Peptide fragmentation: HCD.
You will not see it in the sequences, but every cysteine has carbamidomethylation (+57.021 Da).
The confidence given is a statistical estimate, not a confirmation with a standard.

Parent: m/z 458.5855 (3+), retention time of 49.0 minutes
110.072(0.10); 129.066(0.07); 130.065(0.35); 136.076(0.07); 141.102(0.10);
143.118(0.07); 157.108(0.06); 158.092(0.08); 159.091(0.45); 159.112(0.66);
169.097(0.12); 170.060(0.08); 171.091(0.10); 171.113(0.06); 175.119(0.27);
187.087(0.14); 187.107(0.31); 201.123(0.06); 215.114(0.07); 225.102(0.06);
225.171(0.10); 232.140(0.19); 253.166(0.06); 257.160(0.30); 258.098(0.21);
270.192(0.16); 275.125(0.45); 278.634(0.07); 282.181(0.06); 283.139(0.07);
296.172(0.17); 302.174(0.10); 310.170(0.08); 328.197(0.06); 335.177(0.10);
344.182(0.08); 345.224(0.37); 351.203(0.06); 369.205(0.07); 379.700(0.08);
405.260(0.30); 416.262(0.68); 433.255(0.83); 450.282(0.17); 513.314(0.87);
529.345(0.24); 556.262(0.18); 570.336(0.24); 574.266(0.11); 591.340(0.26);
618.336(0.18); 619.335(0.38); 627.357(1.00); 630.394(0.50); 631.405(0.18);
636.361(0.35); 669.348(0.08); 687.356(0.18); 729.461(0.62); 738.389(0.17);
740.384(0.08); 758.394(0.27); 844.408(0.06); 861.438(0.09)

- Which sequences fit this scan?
  RLYWQGGPALGR (0.99)

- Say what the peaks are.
  Imm-Y 136.076, int. PA-28 141.102, int. LG-28 143.118, y_1-18 157.108, y_1-17 158.092, Imm-W 159.091, int. PA 169.097, int. LG 171.113, y_1 175.119, y_2-17 215.114, y_2 232.140, b_2-17 253.166, y_5^2 257.160, b_2 270.192, int. PAL 282.181, int. GGPA 283.139, b_4^2 310.170, y_3-17 328.197, y_3 345.224, a_3 405.260, y_4 416.262, b_3 433.255, y_5 513.314, y_6 570.336, a_4 591.340, b_4 619.335, y_7 627.357, y_8-17 738.389, b_7-17 844.408, b_7 861.438